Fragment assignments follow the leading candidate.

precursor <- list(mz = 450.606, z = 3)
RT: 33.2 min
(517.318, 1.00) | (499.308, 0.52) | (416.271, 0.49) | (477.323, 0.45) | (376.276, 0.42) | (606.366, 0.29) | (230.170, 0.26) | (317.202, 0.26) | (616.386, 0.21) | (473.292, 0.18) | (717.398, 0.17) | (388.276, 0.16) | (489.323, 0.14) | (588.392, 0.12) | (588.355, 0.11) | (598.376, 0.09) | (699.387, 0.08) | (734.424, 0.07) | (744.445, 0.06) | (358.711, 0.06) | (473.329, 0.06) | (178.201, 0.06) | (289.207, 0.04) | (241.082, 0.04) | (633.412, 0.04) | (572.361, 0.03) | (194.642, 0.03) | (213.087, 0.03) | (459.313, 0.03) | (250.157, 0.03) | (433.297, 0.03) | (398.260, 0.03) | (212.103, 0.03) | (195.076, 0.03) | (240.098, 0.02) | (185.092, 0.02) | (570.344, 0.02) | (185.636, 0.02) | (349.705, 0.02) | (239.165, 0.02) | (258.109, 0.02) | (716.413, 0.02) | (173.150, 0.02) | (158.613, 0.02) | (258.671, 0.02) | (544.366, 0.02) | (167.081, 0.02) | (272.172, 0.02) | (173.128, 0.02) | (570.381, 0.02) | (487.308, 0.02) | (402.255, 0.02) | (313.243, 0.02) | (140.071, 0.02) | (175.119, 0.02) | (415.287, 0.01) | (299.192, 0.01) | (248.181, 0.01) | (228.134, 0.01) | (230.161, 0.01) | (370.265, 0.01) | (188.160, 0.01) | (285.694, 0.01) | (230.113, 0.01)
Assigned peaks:
mz,ion
376.28,y1 +K(tmt)
477.32,y2 +T
239.17,y2^2+
606.37,y3 +E
734.42,y4 +Q
317.20,b1 +(tmt)-S
416.27,b2 +V
517.32,b3 +T
616.39,b4 +V
744.45,b5 +Q
459.31,y2-H2O
230.16,y2-H2O^2+
588.36,y3-H2O
716.41,y4-H2O
717.40,y4-NH3
358.71,y4-H2O^2+
398.26,b2-H2O
499.31,b3-H2O
598.38,b4-H2O
289.21,a1
388.28,a2
489.32,a3
588.39,a4
228.13,int(VQ)
230.11,int(QE-CO)
240.10,int(QE-H2O)
258.11,int(QE)
230.17,cleaved tag
Ranking:
- (tmt)-SVTVQETK(tmt) - 0.99
Formula: C53[13C]8H106N12[15N]2O19
Calculated mass: 1348.7968 Da
Intensity explained: 83%
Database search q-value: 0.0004
Measured neutral mass: 1348.796 Da
Residues the ladder does not order: none

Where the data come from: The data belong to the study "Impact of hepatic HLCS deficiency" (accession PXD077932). In terms of species, the sample is from Mus musculus. Study of how liver-specific loss of the biotin ligase Hlcs, which removes all biotin-dependent carboxylation, changes the liver proteome. Livers of 24 h fasted Hlcs floxed mice injected with eGFP (control) or iCre virus were pooled in one TMT 10-plex set and fractionated into 24 fractions. Conditions of this sample: run type: fraction series; material: liver; genotype: Hlcs floxed; time: 24 h fasted; tmt mix: eGFP-injected control and iCre-injected Hlcs liver knockout; fraction: 13. Digestion enzyme: trypsin. The spectra come from Orbitrap Fusion Lumos, and fragmentation was by HCD.